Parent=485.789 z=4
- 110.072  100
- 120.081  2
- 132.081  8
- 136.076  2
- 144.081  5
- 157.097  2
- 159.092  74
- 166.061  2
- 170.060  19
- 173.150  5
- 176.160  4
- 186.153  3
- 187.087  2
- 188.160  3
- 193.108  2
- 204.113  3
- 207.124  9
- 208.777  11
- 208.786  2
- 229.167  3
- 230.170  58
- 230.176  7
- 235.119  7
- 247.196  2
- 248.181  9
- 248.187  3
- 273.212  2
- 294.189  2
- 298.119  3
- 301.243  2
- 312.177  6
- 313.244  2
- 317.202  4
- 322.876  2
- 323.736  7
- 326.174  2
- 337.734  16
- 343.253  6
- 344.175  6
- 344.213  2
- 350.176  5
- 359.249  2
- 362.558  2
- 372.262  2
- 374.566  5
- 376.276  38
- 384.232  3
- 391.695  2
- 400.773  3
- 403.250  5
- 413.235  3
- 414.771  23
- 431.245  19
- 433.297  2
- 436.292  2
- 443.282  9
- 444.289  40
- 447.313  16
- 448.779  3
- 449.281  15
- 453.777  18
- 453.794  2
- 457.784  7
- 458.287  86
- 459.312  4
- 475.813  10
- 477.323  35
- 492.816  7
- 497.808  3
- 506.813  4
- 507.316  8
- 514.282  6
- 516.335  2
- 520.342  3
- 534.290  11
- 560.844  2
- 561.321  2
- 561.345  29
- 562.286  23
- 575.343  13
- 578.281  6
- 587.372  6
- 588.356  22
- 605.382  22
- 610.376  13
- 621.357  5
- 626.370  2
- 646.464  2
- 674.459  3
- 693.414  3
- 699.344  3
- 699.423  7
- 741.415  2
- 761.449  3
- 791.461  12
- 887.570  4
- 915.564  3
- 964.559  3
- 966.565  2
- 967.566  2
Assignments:
376.276	y1
477.323	y2
605.382	y3
791.461	y4
317.202	b1
674.459	b2
337.734	b2(2+)
414.771	b4(2+)
915.564	b5
458.287	b5(2+)
506.813	b6(2+)
575.343	b7(2+)
359.249	y1-17
459.312	y2-18
587.372	y3-18
588.356	y3-17
294.189	y3-18(2+)
449.281	b5-18(2+)
497.808	b6-18(2+)
646.464	a2
887.570	a5
207.124	int PH-28
235.119	int PH
110.072	imm H
159.092	imm W
230.170	tag ion
Ranking: {"[TMT6plex]-SK[TMT6plex]PGSPHWQTK[TMT6plex]": 0.99}
Formula: C80[13C]12H145N20[15N]3O22 | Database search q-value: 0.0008 | Protein match: Mediator of RNA polymerase II transcription subunit 17 (MED17, Q9NVC6) | Location: 284-294 | Taxon: Homo sapiens | Residues whose order the peaks leave open: P3-G4

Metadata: Origin (species): Homo sapiens. Sample details: run type: fraction series; material: cells; fraction: 8. The proteins underwent trypsin digestion. Instrument: Q Exactive HF (fragmentation by HCD).